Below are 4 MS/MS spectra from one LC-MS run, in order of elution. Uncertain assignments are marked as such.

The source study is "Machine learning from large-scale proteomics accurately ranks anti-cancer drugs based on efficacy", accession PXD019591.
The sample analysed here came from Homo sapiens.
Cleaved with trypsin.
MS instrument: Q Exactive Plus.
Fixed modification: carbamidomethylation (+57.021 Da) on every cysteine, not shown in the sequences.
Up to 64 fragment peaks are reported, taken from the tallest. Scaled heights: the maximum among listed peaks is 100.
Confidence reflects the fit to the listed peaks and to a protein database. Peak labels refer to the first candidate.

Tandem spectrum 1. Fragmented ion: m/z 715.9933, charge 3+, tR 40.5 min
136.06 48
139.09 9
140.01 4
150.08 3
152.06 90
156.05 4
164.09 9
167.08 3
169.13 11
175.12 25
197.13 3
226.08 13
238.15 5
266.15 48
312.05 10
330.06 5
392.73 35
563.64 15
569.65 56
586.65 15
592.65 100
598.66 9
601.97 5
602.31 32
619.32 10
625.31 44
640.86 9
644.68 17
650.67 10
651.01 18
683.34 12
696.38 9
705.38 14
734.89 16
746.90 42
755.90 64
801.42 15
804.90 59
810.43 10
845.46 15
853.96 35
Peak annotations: none
Best hit: no confident match

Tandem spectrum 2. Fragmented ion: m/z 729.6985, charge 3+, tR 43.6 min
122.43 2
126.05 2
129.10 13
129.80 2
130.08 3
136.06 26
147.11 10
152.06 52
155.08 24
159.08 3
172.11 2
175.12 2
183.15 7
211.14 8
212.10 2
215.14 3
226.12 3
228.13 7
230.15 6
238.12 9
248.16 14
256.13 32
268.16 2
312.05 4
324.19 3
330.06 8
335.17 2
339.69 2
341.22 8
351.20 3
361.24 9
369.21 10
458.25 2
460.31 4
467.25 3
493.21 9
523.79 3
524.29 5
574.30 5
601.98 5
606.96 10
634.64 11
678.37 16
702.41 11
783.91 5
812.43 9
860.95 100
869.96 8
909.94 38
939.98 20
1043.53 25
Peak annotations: none
Best hit: not identified

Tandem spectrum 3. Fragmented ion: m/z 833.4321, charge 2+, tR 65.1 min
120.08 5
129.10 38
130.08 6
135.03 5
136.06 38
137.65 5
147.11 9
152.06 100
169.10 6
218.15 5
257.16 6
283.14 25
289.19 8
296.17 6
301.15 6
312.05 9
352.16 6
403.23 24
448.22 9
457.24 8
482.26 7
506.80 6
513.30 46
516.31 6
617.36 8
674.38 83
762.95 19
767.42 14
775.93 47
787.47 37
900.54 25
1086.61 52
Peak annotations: none
Best hit: none found

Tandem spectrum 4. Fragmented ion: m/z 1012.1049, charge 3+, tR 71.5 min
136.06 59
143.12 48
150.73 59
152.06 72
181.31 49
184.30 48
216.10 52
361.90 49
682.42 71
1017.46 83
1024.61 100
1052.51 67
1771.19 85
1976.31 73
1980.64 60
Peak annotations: 682.42: y6, 1024.61: y10, 216.10: b2 +SQ
Best hit: SQAS(+79.97)MVINS(+79.97)DTDDEEEVSAALTLAHLK, probability 0.30; SQASMVINS(+79.97)DT(+79.97)DDEEEVSAALTLAHLK, probability 0.15; SQAS(+79.97)MVINSDT(+79.97)DDEEEVSAALTLAHLK, probability 0.10
Positional isomers that this scan does not fully resolve.